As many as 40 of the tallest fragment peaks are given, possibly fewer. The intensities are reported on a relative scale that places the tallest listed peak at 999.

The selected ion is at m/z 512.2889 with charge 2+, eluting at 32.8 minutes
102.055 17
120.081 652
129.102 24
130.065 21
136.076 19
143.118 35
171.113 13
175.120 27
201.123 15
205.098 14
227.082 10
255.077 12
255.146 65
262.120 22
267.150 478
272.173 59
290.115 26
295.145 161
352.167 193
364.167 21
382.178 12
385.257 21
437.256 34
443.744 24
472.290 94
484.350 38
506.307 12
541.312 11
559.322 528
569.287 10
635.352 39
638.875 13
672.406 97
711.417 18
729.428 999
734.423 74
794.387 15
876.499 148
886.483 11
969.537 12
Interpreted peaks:
- 120.081: imm. F
- 143.118: internal GI-CO
- 171.113: internal GI
- 175.120: y(1)
- 201.123: internal IS
- 205.098: internal FG
- 255.146: y(2)-NH3
- 267.150: a(2)
- 272.173: y(2)
- 295.145: b(2)
- 352.167: b(3)
- 385.257: y(3)
- 472.290: y(4)
- 541.312: y(5)-H2O
- 559.322: y(5)
- 672.406: y(6)
- 711.417: y(7)-H2O
- 729.428: y(7)
- 876.499: y(8)
Putative peptide: FFGISSIPR (99%)
Modifications: none
Formula: C49H74N12O12
Calculated mass: 1022.5549 Da
Explained intensity: 89%
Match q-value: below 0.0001
From protein: Thioredoxin family protein (DVU_1586, Q72BP8)
Location: 112-120
Measured neutral mass: 1022.563 Da

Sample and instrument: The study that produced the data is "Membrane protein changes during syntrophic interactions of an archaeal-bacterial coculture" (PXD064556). Species listed for the study: Nitratidesulfovibrio vulgaris str. Hildenborough and Methanococcus maripaludis S2. The sample: material: whole cells; medium: CCMA medium, anaerobic, 37 °C; time: stationary phase. Peptides were produced with trypsin as the protease. MS/MS on Orbitrap Exploris 480, fragmentation by HCD.